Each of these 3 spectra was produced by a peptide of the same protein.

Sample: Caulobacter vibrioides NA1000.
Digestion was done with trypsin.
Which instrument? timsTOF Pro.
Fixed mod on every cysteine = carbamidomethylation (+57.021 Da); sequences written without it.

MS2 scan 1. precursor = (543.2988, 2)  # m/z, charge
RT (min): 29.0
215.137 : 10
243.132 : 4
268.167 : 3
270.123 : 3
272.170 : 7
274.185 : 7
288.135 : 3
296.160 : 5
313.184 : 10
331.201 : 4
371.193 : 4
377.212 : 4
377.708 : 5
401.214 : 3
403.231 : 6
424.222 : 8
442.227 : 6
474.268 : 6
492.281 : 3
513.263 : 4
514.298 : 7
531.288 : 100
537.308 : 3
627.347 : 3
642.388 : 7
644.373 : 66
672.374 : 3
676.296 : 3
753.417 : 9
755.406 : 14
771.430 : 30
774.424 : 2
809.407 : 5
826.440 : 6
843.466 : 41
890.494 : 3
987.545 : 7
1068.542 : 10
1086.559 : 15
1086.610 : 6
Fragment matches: 274.185 y2 +VR, 403.231 y3 +E, 474.268 y4 +A, 531.288 y5 +G, 644.373 y6 +L, 843.466 y8 +AQ, 243.132 b2 +EL, 442.227 b4 +AQ, 627.347 y6-NH3, 755.406 y7-NH3, 377.708 y7-H2O++, 826.440 y8-NH3, 296.160 b3-H2O, 424.222 b4-H2O, 537.308 b5-H2O, 215.137 a2, 313.184 LAQ internal, 371.193 LGAE internal
Likeliest peptide: ELAQLGAEVR, 99%

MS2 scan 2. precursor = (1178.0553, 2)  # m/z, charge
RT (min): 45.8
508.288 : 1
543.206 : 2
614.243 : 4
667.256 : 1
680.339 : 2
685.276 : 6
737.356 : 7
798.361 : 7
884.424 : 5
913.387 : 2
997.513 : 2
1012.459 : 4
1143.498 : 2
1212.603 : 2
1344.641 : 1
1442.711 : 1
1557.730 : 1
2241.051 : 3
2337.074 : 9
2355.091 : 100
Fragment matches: 508.288 y4, 680.339 y6 +GD, 737.356 y7 +G, 884.424 y8 +F, 997.513 y9 +L, 1212.603 y11 +NT, 1442.711 y13 +VM, 1557.730 y14 +D, 2241.051 y21, 543.206 b5, 614.243 b6 +A, 685.276 b7 +A, 798.361 b8 +I, 913.387 b9 +D, 1012.459 b10 +V, 1143.498 b11 +M, 2355.091 prec
Likeliest peptide: NPSDEAAIDVMNTLFGGDFVSR, 99%

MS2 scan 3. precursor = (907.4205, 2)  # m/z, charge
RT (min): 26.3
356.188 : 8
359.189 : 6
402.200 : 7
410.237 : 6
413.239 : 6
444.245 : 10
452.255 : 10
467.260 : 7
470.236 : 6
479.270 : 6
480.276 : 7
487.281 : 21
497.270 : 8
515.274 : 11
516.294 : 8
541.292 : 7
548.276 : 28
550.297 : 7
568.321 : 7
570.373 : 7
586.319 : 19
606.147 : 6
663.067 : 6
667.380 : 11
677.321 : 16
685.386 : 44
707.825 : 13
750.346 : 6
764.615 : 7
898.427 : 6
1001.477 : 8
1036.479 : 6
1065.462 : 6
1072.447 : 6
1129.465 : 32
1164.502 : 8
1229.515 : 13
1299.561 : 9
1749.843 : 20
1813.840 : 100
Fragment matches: 548.276 y5, 677.321 y6 +E, 1072.447 y9 +M[+15.9949]M[+15.9949]T, 1129.465 y10 +G, 1299.561 y12 +AV, 750.346 y14++ +SL, 402.200 b5, 515.274 b6 +L, 586.319 b7 +A, 685.386 b8 +V, 1036.479 b11 +GM[+15.9949]M[+15.9949], 1065.462 y10-CH4SO, 497.270 b6-H2O, 667.380 b8-H2O, 898.427 prec-H2O++, 1813.840 prec, 359.189 SSLA internal
Likeliest peptide: AGVSSLAVGM[+15.9949]M[+15.9949]TEGTTNR, 99%

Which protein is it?
M16 family peptidase (CCNA_02661, A0A0H3CB39).

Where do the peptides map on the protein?
AGVSSLAVGMMTEGTTNR (543-560), ELAQLGAEVR (568-577), NPSDEAAIDVMNTLFGGDFVSR (751-772).

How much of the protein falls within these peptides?
5%, that is 50 of 935 residues.